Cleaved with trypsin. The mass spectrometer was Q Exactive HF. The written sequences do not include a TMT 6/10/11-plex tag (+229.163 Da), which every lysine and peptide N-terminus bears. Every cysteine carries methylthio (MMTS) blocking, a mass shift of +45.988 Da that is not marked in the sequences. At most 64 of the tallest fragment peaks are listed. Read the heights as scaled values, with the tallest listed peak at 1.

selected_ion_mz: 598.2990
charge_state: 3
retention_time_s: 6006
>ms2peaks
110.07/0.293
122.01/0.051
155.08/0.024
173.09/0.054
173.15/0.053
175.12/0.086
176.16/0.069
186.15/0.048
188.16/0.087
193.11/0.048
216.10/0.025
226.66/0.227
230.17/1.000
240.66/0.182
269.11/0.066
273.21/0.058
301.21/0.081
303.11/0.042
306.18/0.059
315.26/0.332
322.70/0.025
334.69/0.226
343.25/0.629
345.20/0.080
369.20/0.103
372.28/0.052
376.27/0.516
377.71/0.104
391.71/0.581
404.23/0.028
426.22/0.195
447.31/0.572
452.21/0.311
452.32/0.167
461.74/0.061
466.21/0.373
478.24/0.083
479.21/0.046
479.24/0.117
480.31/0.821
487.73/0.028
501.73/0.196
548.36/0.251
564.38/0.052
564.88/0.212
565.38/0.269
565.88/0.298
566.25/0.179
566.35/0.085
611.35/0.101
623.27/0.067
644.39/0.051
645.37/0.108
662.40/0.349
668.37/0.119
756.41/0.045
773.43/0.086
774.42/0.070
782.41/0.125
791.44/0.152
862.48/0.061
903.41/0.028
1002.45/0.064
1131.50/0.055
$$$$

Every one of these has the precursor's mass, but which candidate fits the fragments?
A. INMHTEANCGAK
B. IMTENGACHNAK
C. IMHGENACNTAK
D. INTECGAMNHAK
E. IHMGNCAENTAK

Option E. The matched b and y ions number 3 for A, 3 for B, 12 for C, 3 for D and 21 for E.

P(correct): 0.99
Peak assignments: imm(H) 110.07, internal TA-H2O 155.08, internal TA 173.09, internal NT 216.10, tag ion 230.17, b2++ 240.66, internal HM 269.11, internal MGN 303.11, b3++ 306.18, a1 315.26, y4-H2O++ 322.70, b4++ 334.69, b1 343.25, y1 376.27, b5++ 391.71, y2 447.31, a2 452.32, b6++ 466.21, b2 480.31, b7++ 501.73, y3 548.36, b8++ 566.25, b3 611.35, b9++ 623.27, y4-H2O 644.39, y4-NH3 645.37, y4 662.40, b4 668.37, y5-H2O 773.43, y5-NH3 774.42, b5 782.41, y5 791.44, y6 862.48, b7 1002.45, b8 1131.50